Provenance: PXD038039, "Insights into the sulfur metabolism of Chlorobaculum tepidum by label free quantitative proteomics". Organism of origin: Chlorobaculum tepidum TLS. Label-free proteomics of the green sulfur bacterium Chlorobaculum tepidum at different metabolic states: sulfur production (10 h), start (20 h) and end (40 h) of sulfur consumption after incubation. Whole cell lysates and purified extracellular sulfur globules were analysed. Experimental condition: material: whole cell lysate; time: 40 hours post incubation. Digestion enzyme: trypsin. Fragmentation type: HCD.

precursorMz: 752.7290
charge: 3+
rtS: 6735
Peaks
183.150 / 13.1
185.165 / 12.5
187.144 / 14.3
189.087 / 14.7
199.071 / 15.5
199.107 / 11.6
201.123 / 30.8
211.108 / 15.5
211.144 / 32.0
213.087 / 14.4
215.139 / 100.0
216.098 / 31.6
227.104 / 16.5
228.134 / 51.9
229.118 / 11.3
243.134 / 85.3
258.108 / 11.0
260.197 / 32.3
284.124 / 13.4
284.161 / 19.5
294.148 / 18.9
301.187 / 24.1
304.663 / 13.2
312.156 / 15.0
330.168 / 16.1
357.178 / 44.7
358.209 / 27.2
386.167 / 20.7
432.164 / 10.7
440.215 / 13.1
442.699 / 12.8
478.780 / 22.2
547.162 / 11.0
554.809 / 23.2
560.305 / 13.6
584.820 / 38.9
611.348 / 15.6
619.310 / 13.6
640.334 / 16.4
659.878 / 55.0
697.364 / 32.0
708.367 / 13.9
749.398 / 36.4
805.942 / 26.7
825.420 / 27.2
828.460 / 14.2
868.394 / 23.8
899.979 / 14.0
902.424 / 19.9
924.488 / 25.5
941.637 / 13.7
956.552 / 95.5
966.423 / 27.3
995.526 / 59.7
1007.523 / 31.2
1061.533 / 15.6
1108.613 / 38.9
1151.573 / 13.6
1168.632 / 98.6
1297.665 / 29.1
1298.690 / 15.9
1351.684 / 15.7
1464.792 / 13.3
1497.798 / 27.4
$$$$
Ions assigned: {"y(2) +LK": 260.197, "y(9)": 956.552, "y(9)++": 478.780, "y(11) +PD": 1168.632, "y(11)++": 584.820, "y(12) +E": 1297.665, "y(14) +SI": 1497.798, "y(14)++": 749.398, "y(15)++ +L": 805.942, "y(17)++ +ST": 899.979, "y(19)++ +SQ": 1007.523, "b(2) +IE": 243.134, "b(3) +S": 330.168, "y(12)-H2O++": 640.334, "y(13)-NH3++": 697.364, "b(3)-H2O": 312.156, "b(4)-H2O": 440.215, "a(2)": 215.139, "internal ST": 189.087, "internal EP-CO": 199.107, "internal LS": 201.123, "internal PD": 213.087, "internal SQ": 216.098, "internal EP": 227.104, "internal ADA": 258.108, "internal ADAV": 357.178}
Candidate peptides:
1) IESQSTLSIEPDPSRADAVLK | probable
PTMs: none
Precursor mass error: +0.3 ppm
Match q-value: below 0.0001
Taxon: Chlorobaculum tepidum